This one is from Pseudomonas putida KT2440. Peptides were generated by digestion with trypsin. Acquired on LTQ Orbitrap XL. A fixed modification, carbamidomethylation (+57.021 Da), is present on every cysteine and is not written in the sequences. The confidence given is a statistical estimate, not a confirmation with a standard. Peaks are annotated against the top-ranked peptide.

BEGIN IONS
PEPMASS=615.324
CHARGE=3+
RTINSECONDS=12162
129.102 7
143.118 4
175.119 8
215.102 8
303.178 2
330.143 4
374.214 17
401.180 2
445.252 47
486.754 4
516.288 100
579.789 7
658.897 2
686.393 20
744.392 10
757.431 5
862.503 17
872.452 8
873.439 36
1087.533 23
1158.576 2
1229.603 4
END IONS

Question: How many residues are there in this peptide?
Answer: Its length is 18 residues.

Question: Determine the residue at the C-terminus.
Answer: R, that is, arginine.

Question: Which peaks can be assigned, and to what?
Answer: {"y1": 175.119, "y2": 303.178, "y3": 374.214, "y4": 445.252, "y7": 686.393, "y8": 757.431, "y9": 872.452, "b5": 516.288, "b7": 744.392, "b8": 873.439, "b10": 1087.533, "b11": 1158.576, "b12": 1229.603, "int VD": 215.102}

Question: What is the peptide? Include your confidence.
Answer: {"VPFATVEEVDAAVAAAQR": "near certain, 99%"}

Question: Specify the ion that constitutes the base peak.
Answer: Assignment for m/z 516.288: b5, i.e. the first 5 residues (VPFAT), charge 1+.

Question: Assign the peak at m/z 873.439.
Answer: The signal at m/z 873.439 is annotated b8: the first 8 residues (VPFATVEE), charge 1+.